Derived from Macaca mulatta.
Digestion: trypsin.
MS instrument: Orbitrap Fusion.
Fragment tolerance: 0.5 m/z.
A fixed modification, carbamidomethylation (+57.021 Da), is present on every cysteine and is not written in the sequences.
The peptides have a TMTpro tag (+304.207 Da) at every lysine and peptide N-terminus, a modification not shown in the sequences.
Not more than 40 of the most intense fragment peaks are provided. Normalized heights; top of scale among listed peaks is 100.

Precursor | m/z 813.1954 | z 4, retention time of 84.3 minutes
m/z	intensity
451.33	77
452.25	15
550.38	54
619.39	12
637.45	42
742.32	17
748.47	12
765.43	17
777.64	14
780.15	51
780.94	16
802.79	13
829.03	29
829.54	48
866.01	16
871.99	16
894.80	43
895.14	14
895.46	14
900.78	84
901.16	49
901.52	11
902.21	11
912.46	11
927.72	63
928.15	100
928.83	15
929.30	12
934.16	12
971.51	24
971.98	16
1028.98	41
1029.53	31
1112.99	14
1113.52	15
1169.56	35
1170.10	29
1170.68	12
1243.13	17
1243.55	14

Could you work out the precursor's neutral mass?
Evaluating 4 × (m/z − 1.00728) gives 3248.752 Da.

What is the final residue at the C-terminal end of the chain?
That is lysine (K).

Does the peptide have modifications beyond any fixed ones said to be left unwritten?
Nope.

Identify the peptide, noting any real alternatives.
1. SQVEPADYKADEDPALFQSVK (confident)

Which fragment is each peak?
451.33 y1, 452.25 y1 13C, 550.38 y2, 619.39 b3, 637.45 y3, 748.47 b4 or y4-17, 765.43 y4, 802.79 y16^3, 895.46 y5-17, 912.46 y5, 971.51 b12^2, 1028.98 b13^2 or y13^2, 1113.52 b15^2, 1169.56 b16^2

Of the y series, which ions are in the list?
y1, y2, y3, y4, y5 and y16.

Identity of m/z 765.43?
m/z 765.43 is due to y4, that is, the last 4 residues (QSVK), charge 1+.

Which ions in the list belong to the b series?
b3, b12, b15 and b16.